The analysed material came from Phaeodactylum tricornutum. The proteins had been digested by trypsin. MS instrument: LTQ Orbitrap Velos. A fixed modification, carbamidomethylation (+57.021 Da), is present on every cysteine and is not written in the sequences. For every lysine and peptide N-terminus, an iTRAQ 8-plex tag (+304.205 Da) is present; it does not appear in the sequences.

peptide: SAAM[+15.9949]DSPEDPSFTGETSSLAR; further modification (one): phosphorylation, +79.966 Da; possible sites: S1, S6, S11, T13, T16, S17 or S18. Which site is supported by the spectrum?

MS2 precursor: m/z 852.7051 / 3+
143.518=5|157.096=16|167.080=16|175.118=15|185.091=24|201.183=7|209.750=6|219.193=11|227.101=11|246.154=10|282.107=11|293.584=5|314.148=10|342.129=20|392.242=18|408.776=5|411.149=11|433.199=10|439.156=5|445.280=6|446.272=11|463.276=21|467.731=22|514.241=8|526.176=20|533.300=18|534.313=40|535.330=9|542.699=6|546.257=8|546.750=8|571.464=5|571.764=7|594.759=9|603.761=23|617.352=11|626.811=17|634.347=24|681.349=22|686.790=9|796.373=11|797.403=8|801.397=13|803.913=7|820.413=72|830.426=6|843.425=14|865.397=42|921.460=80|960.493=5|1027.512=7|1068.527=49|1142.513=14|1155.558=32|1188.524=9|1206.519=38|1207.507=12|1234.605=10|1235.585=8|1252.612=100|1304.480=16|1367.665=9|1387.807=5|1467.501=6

b2 at 463.276, b3 at 534.313 and b4 at 681.349 will fit S6 but will not fit S1. Looking at y12²⁺ at 626.811, y11 at 1155.558 and y12 at 1252.612, the match is with S6, not with S11. The modification must be on S6, not on T13, to fit y9 at 921.460, y10 at 1068.527 and y12 at 1252.612. S6 is the site: SAAM[+15.9949]DS[+79.9663]PEDPSFTGETSSLAR.

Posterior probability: 0.99
Peak assignments: 157.096 (internal-PS-CO) | 167.080 (internal-PS-H2O) | 175.118 (y1) | 185.091 (internal-PS) | 227.101 (internal-PE) | 246.154 (y2) | 342.129 (internal-PED) | 392.242 (b1) | 446.272 (y4) | 463.276 (b2) | 533.300 (y5) | 534.313 (b3) | 617.352 (b4-CH4SO) | 626.811 (y12²⁺) | 634.347 (y6) | 681.349 (b4) | 796.373 (b5) | 820.413 (y8) | 865.397 (b6-H3PO4) | 921.460 (y9) | 1068.527 (y10) | 1155.558 (y11) | 1206.519 (b9-H3PO4) | 1234.605 (y12-H2O) | 1235.585 (y12-NH3) | 1252.612 (y12) | 1304.480 (b9)